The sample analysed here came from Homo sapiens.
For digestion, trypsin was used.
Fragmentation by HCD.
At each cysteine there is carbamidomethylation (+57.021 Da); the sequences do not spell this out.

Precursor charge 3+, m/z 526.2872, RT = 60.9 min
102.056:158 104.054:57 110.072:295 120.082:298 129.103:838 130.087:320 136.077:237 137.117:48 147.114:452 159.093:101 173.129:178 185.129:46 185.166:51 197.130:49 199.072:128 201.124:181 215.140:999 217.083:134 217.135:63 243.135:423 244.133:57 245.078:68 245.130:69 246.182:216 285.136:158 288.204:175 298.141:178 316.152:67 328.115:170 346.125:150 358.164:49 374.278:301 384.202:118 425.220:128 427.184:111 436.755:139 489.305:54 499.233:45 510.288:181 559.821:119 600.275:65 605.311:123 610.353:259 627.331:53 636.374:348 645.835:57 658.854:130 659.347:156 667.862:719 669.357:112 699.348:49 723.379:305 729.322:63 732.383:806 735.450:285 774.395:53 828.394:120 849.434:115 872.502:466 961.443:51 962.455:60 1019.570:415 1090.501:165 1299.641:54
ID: IEDTVFHVFDKVK - very strong, 99%
Calculated monoisotopic mass: 1575.8297 Da | Mass error: +6.4 ppm | Explained intensity: 82% | Bond coverage: 12 of 12 | Protein: Exosome complex exonuclease RRP44 (DIS3, Q9Y2L1) | Residues whose order the peaks leave open: none
Peak identities: y(1) = 147.114, y(2) = 246.182, y(3) = 374.278, y(4) = 489.305, y(5) = 636.374, y(6) = 735.450, y(7) = 872.502, y(7)++ = 436.755, y(8) = 1019.570, y(8)++ = 510.288, y(9)++ = 559.821, y(10)++ = 610.353, y(11)++ = 667.862, y(12)++ = 732.383, b(2) = 243.135, b(3) = 358.164, y(1)-H2O = 129.103, y(1)-NH3 = 130.087, y(11)-H2O++ = 658.854, y(11)-NH3++ = 659.347, y(12)-H2O++ = 723.379, a(2) = 215.140, int. TV-CO = 173.129, int. DT-H2O = 199.072, int. TV = 201.124, int. DT = 217.083, int. ED = 245.078, int. FH = 285.136, int. DTV-H2O = 298.141, int. DTV = 316.152, int. EDT-H2O = 328.115, int. EDT = 346.125, int. VFH = 384.202, int. HVFD = 499.233, Imm-E = 102.056, Imm-H = 110.072, Imm-F = 120.082